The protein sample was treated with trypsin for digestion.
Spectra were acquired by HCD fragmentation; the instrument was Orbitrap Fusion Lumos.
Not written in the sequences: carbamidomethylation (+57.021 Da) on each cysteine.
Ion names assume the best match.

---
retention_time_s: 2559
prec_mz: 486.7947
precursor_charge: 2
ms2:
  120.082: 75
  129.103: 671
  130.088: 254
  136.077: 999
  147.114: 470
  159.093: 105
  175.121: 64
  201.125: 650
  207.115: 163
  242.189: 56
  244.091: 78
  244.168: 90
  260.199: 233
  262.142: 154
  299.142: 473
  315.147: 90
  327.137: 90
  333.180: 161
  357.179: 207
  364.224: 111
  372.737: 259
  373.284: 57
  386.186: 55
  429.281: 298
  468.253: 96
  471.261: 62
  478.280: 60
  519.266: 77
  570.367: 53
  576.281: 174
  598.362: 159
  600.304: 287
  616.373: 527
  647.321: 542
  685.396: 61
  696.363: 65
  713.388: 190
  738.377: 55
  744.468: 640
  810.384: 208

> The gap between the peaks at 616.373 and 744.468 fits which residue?
The two peaks differ by 128.095; this matches lysine (K), residue mass 128.095.

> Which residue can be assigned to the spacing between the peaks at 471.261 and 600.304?
The interval measures 129.043 and matches glutamate (E), residue mass 129.043.

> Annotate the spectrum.
147.114: y1 +K
260.199: y2 +I
373.284: y3 +I
616.373: y5 +NE
744.468: y6 +K
372.737: y6^2+
429.281: y7^2+ +L
471.261: b4
600.304: b5 +E
713.388: b6 +I
129.103: y1-18
130.088: y1-17
242.189: y2-18
598.362: y5-18
364.224: y6-17^2+
696.363: b6-17
201.125: a2
685.396: a6
478.280: p-17^2+
357.179: NEI internal

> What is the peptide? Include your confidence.
DLKNEIIK
Conf.: 98%
Apparently also in the isolation window: YYAGWADK/2 at m/z 487.23, with y2 262.142, b2 327.137, y3 333.180, y5 576.281, y6 647.321, y7 810.384